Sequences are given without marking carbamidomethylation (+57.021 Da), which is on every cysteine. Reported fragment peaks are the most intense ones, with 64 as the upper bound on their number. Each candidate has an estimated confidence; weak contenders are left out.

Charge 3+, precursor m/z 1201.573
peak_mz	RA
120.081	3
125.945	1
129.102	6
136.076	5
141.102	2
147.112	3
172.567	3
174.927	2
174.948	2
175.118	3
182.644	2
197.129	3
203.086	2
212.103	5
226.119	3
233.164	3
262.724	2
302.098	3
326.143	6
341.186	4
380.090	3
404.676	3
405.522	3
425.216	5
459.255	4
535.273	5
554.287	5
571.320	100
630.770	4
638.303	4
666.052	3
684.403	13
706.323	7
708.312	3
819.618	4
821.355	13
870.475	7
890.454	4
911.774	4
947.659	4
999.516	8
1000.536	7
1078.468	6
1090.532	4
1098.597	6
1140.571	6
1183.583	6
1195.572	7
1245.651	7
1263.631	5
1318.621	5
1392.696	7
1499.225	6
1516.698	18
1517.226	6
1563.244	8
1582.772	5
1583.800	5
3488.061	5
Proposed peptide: MSMKEVDEQMLNVQNKN(deam)SSYFVEWIPNNVK
Assignment confidence: very low, 20%
Also possible: MSMKEVDEQ(deam)MLNVQNKNSSYFVEWIPNNVK (very low, 20%); MSMKEVDEQMLNVQN(deam)KNSSYFVEWIPNNVK (very low, 15%); MSMKEVDEQMLNVQ(deam)NKNSSYFVEWIPNNVK (very low, 15%)
The doubt is over which residue is modified.
Neutral mass: 3601.697 Da
Fragment assignments (best match): y_1+ (147.112), y_5+ (571.320), y_6+ (684.403), y_7+ (870.475), y_8+ (999.516), y_9+ (1098.597), y_10+ (1245.651), y_13+ (1582.772), y_26++ (1563.244), b_6+ (706.323), b_7+ (821.355), b_9+ (1078.468), b_25++ (1516.698), y_1-H2O+ (129.102), y_5-NH3+ (554.287), y_22-NH3++ (1318.621), prec-H2O+++ (1195.572), int(PN) (212.103), int(PNN) (326.143), int(PNNV) (425.216), immonium F (120.081), immonium Y (136.076)

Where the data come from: The sample comes from Homo sapiens. Proteins were subjected to digestion with trypsin. Spectra were acquired by HCD fragmentation.